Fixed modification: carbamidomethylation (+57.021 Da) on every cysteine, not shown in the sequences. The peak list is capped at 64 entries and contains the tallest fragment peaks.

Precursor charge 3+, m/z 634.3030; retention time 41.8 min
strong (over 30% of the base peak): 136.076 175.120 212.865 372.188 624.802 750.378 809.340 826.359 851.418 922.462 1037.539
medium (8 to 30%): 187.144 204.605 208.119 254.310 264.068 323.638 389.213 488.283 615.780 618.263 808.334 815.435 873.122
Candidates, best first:
* HAHGDQYK[Acetyl]ATDFVVDR | 0.99
Elemental formula: C83H121N25O27
Precursor mass error: +0.4 ppm
Share of listed intensity explained: 41%
Bonds covered: 8 of 15
Neutral mass: 1899.887 Da
Order not shown by the fragments: H1-Q6, D11-F12, V14-D15
Matched peaks:
immonium Y 136.076
y1 175.120
b6++ 323.638
y3-NH3 372.188
y3 389.213
y4 488.283
y6 750.378
b7 809.340
y7 851.418
y8 922.462

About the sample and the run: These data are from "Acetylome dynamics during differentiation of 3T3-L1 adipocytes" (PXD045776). The specimen is from Mus musculus. The protein sample was treated with trypsin for digestion. These spectra were measured on Q Exactive HF.